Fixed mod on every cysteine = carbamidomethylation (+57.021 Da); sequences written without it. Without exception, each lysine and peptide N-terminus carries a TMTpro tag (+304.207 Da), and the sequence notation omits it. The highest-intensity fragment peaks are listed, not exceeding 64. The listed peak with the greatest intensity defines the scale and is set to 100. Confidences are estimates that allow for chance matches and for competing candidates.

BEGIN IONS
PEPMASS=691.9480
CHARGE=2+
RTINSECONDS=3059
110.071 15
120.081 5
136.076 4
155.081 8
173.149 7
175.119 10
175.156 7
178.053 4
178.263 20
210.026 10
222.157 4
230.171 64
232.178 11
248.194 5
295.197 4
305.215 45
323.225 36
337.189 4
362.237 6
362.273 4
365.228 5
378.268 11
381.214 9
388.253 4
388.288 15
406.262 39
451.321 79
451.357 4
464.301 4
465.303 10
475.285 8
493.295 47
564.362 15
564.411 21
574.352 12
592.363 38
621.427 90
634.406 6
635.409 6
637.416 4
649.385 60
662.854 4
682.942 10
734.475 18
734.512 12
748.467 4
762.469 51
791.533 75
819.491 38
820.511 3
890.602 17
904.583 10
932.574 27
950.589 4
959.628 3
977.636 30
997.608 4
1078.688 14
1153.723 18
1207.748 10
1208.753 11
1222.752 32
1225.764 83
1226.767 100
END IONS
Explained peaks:
- 451.321: y1
- 564.411: y2
- 621.427: y3
- 734.512: y4
- 791.533: y5
- 890.602: y6
- 977.636: y7
- 406.262: b1
- 493.295: b2
- 592.363: b3
- 649.385: b4
- 762.469: b5
- 819.491: b6
- 932.574: b7
- 959.628: y7-H2O
- 475.285: b2-H2O
- 574.352: b3-H2O
- 378.268: a1
- 465.303: a2
- 734.475: a5
- 904.583: a7
- 682.942: prec-H2O²⁺
- 305.215: cleaved tag
Top candidate: TSVGIGLK
Estimated probability: 0.99
PTMs: only the fixed ones | Formula: C50[13C]14H113N11[15N]4O17 | Theoretical neutral mass: 1381.8790 Da | Explained intensity: 56% | Bond coverage: 7 of 7 | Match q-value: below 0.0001 | Source protein: Agrin (Agrn, A2ASQ1) | Location: 1392-1399 | Organism: Mus musculus

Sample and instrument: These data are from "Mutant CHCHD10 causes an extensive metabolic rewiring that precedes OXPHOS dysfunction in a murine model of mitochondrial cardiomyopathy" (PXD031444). The sample under study is from Mus musculus. Sample details: material: heart. The digestion used trypsin. Instrument and fragmentation method: Orbitrap Fusion Lumos, HCD.